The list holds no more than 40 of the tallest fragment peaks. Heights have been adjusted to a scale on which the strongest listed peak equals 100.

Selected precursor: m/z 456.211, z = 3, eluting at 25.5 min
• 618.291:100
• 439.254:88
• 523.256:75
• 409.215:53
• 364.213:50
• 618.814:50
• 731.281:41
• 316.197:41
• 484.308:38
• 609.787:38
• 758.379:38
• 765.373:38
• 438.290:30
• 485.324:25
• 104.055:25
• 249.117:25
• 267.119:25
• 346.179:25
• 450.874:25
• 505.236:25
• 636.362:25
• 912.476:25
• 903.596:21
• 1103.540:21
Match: MDAHFELNSFR, confident, 99%
Mods: none
Molecular formula: C60H87N17O18S
Monoisotopic mass: 1365.6136 Da
Matched intensity: 49%
Neutral mass: 1365.611 Da
Order not fixed by the main ion series: D2-H4, S9-R11
Marked peaks: 104.055: imm M; 409.215: y3; 505.236: y4-18; 523.256: y4; 609.787: y10-17(2+); 618.291: y10(2+); 636.362: y5; 731.281: b6; 765.373: y6; 912.476: y7; 1103.540: y9-17

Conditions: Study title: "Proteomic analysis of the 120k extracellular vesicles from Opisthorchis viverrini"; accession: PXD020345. The sample originates from Opisthorchis viverrini. Protein digestion was performed with trypsin. Mass spectrometer: TripleTOF 6600.